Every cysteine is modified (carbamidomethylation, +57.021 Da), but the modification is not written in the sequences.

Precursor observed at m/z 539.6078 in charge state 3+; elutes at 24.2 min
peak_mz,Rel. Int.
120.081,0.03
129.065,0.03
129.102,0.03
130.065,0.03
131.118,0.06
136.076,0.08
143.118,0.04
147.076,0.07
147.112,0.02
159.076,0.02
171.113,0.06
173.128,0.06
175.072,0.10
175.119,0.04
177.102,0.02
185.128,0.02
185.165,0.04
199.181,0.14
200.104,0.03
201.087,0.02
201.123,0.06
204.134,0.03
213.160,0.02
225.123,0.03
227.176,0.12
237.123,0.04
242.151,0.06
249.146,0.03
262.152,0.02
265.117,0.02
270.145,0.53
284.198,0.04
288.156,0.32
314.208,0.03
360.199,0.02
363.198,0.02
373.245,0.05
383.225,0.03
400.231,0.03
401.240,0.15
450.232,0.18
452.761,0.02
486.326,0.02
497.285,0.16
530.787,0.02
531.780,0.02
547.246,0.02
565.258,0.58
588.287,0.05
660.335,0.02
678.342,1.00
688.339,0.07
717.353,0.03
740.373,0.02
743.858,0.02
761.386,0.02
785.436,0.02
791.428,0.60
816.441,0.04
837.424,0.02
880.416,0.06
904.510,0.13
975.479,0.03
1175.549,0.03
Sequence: LQSIAEALDDNKDGK
ID confidence: 0.90
Modifications: none
Calculated mass: 1615.8053 Da
Mass error: -2.3 ppm
Bonds covered: 5 of 14
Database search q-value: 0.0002
Precursor neutral mass: 1615.802 Da
Order taken from the database: L1-Q2, S3-I4, A5-E6, A7-D13
Interpreted peaks:
y1-H2O 129.102
y1 147.112
y2 204.134
b2-NH3 225.123
b2 242.151
y11^2+ 588.287
y13^2+ 688.339
y14-NH3^2+ 743.858
y9 975.479
y11 1175.549

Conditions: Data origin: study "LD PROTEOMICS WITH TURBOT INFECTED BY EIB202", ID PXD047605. Source species: Scophthalmus maximus. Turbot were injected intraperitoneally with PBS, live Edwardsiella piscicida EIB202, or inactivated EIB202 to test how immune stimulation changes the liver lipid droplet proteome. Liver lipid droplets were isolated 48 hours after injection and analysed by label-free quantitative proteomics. Experimental condition: material: liver lipid droplets; time: 48 hours post-injection; treatment: PBS injection (control). The protein sample was treated with trypsin for digestion. MS/MS on Q Exactive HF, fragmentation by HCD.